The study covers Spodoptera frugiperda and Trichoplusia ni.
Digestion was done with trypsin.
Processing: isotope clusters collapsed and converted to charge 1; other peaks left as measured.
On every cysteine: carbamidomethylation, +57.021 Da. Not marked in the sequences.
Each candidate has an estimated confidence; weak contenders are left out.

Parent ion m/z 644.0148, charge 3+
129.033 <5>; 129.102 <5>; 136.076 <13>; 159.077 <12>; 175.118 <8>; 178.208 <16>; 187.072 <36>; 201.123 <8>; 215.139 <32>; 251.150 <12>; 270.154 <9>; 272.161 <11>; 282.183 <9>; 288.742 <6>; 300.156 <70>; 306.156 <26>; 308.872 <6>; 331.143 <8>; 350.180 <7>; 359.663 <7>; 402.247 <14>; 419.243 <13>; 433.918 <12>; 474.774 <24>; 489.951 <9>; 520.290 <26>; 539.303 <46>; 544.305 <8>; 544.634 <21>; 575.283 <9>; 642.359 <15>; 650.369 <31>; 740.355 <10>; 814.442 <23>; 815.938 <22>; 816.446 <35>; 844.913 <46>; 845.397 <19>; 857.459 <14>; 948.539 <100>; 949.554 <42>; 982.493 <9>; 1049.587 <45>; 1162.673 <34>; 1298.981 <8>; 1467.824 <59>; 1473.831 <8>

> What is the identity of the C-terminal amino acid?
Arginine, symbol R.

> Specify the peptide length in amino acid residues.
A total of 18 residues.

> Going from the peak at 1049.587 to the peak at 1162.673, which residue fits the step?
The step is 113.086; leucine or isoleucine (L/I) has residue mass 113.084 and matches it.

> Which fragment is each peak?
175.118 y1 | 402.247 y4 | 539.303 y5 | 270.154 y5²⁺ | 948.539 y9 | 474.774 y9²⁺ | 1049.587 y10 | 1162.673 y11 | 650.369 y12²⁺ | 1467.824 y14 | 815.938 y15²⁺ | 187.072 b2 | 300.156 b3 | 982.493 b9 | 159.077 a2 | 272.161 a3 | 215.139 int LT | 251.150 int HL | 306.156 int PAH | 419.243 int PAHL | 520.290 int PAHLT | 136.076 Y immonium | 816.446 y15²⁺ iso1

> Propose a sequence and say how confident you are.
DALYPAHLTPAQIHAGVR (very high, 99%)

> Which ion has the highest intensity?
What appears at m/z 948.539 is y9, namely the last 9 residues (PAQIHAGVR), charge 1+.

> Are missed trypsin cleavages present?
None were missed.

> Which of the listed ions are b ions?
b2, b3 and b9.

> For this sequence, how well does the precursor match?
The error is +0.3 ppm, given a calculated m/z of 644.0146.